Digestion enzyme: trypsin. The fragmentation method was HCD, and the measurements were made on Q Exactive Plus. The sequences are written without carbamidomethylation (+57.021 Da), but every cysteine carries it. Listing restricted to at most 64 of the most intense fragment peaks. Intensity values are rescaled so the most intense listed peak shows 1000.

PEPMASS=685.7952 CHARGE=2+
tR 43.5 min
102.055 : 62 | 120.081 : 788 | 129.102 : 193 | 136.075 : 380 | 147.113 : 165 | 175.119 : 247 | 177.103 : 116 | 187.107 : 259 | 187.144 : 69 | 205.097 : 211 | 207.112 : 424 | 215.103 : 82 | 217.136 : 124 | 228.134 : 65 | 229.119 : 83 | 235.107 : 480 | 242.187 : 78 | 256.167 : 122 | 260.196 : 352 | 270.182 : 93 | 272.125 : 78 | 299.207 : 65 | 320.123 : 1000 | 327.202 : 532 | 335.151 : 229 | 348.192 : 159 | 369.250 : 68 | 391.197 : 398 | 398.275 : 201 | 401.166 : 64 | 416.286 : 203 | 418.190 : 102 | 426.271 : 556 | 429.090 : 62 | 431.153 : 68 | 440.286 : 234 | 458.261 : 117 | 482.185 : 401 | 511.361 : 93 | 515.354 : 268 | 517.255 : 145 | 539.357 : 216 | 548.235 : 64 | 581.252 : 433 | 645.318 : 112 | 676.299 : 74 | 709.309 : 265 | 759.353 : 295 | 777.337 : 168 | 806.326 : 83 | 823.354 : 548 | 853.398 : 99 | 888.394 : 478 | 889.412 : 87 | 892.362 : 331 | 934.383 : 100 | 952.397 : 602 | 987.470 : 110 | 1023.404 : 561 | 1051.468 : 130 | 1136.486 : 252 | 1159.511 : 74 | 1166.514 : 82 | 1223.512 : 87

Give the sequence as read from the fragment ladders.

The precursor m/z of 685.7952 at charge 2+ translates to a neutral mass of 1369.576 Da.

The y series is read from the C-terminus and starts from water plus a proton (19.018):
y1 175.119: +156.101 = R
y2 335.151: +160.032 = C(+57.02)
y3 482.185: +147.034 = M(+15.99)
y4 581.252: +99.067 = V
y5 709.309: +128.057 = Q
y6 823.354: +114.045 = N
y7 952.397: +129.043 = E
y8 1051.468: +99.071 = V
y10 1223.512: +172.044 = a gap (could be D + G, in either order)
Taking the last y ion from MH+ leaves 147.07 = F

Reading the b ions from the N-terminus, with a proton (1.007) as the start:
b2 205.097: +204.090 = a gap (could be F + G, in either order)
b3 320.123: +115.026 = D
b5 548.235: +228.112 = a gap (could be D + L/I, or E + V, or M + P, in either order)
b ion 889.412: +341.177 = residues left unassigned
Going from the last b ion to the whole peptide (MH+ minus water): 463.16 = residues left unassigned

The complement of y 1223.512 lies 57.02 from b 205.097: G

It matches FGDVENQVM[+15.9949]CR, which is 1369.575 Da by calculation.

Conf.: 99%
Marked peaks:
102.055	immonium E
120.081	immonium F
175.119	y1+
177.103	a2+
205.097	b2+
272.125	internal GDV
320.123	b3+
335.151	y2+
401.166	internal GDVE
418.190	y3-CH4SO+
482.185	y3+
517.255	y4-CH4SO+
548.235	b5+
581.252	y4+
645.318	y5-CH4SO+
709.309	y5+
759.353	y6-CH4SO+
806.326	y6-NH3+
823.354	y6+
888.394	y7-CH4SO+
889.412	b8+
934.383	y7-H2O+
952.397	y7+
987.470	y8-CH4SO+
1051.468	y8+
1159.511	y10-CH4SO+
1223.512	y10+